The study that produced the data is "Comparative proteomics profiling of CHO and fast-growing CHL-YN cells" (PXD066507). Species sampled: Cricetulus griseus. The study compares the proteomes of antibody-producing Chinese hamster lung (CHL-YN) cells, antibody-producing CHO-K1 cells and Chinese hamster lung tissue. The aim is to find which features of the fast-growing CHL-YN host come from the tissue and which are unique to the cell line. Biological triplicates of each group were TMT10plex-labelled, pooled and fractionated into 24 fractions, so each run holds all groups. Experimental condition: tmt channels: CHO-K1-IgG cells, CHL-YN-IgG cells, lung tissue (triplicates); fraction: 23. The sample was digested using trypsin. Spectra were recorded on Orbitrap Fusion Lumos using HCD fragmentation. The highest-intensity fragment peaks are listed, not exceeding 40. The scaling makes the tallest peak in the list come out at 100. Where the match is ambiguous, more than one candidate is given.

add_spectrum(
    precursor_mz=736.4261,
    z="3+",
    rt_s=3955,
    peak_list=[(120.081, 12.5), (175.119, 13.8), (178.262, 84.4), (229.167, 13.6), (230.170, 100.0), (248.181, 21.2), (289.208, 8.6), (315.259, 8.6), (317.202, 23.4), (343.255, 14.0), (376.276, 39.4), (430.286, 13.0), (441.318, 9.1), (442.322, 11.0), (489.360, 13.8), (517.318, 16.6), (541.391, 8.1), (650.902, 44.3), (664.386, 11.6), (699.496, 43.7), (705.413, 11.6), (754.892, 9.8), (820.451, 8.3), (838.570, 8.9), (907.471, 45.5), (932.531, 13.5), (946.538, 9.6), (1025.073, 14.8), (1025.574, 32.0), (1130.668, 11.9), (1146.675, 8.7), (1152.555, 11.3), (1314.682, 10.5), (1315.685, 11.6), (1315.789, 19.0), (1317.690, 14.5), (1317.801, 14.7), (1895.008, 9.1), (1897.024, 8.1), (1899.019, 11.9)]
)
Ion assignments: 120.08: F immonium, 230.17: intact tag, 289.21: a1, 317.20: b1, 376.28: y1, 430.29: b2, 489.36: y2, 517.32: b3, 650.90: y9^2+, 664.39: b4, 699.50: y4, 754.89: b11^2+, 838.57: y5-NH3, 907.47: b6, 1152.56: b8
Candidates, best first: {"(tmt)-SLSFQDMNLSRPLLK(tmt)": 0.99}
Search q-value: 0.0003
Species: Cricetulus griseus